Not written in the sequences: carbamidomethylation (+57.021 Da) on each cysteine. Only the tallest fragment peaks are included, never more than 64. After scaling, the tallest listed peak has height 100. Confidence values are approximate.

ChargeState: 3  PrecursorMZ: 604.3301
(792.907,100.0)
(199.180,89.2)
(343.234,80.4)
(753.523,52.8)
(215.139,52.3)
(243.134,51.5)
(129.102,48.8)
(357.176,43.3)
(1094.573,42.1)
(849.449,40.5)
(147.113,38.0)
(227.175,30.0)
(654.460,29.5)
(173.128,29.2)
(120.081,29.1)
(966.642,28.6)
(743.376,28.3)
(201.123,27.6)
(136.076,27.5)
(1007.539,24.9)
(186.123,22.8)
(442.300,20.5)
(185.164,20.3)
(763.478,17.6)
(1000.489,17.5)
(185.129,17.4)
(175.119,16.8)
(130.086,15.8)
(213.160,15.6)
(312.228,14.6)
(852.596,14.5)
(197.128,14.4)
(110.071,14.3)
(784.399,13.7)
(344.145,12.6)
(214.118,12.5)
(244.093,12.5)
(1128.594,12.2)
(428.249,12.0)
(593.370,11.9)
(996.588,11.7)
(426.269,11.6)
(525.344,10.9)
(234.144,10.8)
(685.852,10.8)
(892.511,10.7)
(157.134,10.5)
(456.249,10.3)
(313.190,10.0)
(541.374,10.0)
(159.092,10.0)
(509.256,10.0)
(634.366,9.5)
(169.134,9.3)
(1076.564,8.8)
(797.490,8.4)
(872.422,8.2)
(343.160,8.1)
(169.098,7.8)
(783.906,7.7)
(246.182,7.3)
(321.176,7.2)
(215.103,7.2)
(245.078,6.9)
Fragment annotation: 147.113 [y1+], 234.144 [y2+], 321.176 [y3+], 509.256 [y5+], 1000.489 [y9+], 1128.594 [y10+], 743.376 [y13++], 792.907 [y14++], 849.449 [y15++], 227.175 [b2+], 129.102 [y1-H2O+], 130.086 [y1-NH3+], 783.906 [y14-H2O++], 784.399 [y14-NH3++], 199.180 [a2+], 344.145 [int VDE]
Candidate: IIVDELKQEVISTSSK and a sodium ion in place of a proton (+21.982 Da), position not fixed by the fragments (prob. 0.90)
Protein: Small ribosomal subunit protein RACK1 (RACK1, P63244)

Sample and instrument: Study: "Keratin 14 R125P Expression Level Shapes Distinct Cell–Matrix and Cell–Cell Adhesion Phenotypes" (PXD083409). Source species: Homo sapiens. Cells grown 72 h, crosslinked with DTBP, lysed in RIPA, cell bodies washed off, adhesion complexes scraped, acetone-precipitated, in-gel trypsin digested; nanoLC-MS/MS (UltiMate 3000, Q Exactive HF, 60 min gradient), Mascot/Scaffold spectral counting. The sample: material: integrin adhesion complexes from keratinocytes; time: 72 h culture; extract: DTBP-crosslinked integrin adhesion complex isolation, in-gel trypsin digestion. Proteins were digested with trypsin. The mass spectrometer was Q Exactive HF.